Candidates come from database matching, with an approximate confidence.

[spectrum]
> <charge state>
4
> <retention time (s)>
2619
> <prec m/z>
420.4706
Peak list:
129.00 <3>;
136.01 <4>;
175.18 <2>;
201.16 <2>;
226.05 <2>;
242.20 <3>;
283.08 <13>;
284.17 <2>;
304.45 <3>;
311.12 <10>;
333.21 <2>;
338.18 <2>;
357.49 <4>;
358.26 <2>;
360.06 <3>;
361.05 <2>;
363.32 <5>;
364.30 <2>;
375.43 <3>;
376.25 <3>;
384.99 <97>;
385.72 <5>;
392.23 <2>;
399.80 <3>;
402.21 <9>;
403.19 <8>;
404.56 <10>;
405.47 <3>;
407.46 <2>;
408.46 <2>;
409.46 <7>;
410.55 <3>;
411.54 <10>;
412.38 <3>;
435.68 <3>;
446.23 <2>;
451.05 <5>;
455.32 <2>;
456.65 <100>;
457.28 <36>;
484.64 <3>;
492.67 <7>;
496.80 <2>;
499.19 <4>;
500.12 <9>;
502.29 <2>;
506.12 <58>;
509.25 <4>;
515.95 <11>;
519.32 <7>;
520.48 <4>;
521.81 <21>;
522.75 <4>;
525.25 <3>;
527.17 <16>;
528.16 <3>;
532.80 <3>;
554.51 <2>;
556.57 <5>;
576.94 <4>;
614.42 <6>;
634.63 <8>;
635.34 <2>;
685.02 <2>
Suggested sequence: YFTDLKPIM[Oxidation]EHIR [very strong, 99%]
Modifications: oxidation on M9; Formula: C77H119N19O21S; Matched intensity: 61%; Bonds covered: 5 of 12
Annotation: 456.65 y7 2+ | 576.94 y9 2+ | 634.63 y10 2+ | 685.02 y11 2+ | 457.28 y11 3+ | 506.12 y12 3+ | 311.12 b2 | 527.17 b4 | 509.25 b4-H2O | 283.08 a2 | 384.99 b6 2+ or y9 3+ | 528.16 b4 M+1

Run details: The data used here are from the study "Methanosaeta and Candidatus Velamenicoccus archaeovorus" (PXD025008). Sample conditions: run type: fraction series; organism: Methanosaeta and Candidatus Velamenicoccus archaeovorus (enrichment culture); material: cells; medium: methanogenic medium with limonene as carbon source; extract: 10 000 S pellet (10kS cells); fraction: gel slice 01. Peptides were generated by digestion with trypsin. Measured on LTQ Orbitrap Velos (CID). Low-resolution MS/MS; allow 0.5 m/z on fragment masses.